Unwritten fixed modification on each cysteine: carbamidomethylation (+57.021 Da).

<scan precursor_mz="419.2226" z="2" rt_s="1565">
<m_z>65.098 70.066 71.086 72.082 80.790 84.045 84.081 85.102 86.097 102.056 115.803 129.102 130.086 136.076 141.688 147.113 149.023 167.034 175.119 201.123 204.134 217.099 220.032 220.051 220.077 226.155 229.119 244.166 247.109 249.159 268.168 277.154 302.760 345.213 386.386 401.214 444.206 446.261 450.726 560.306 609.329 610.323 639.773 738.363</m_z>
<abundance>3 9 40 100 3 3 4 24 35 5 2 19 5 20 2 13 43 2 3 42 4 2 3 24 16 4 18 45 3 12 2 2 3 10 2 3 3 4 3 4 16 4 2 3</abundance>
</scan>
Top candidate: VEYTTPK
Match probability: 99%
Mods: none
Explained intensity: 56%
Backbone bonds with an ion: 6 of 6
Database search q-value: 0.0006
Protein: IP12282p (CG13657, Q9VBT4)
Protein positions: 63-69
Order not fixed by the main ion series: none
Ion assignments:
- 147.113: y1
- 244.166: y2
- 345.213: y3
- 446.261: y4
- 609.329: y5
- 738.363: y6
- 229.119: b2
- 129.102: y1-H2O
- 130.086: y1-NH3
- 226.155: y2-H2O
- 201.123: a2
- 70.066: imm(P)
- 72.082: imm(V)
- 84.045: imm(E-H2O)
- 84.081: imm(K-NH3)
- 102.056: imm(E)
- 136.076: imm(Y)

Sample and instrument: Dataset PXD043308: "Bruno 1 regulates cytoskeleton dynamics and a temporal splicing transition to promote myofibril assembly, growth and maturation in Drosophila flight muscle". This one is from Drosophila melanogaster. Sample details: material: flight muscle. Digestion: trypsin. Instrument and fragmentation method: Q Exactive HF, HCD.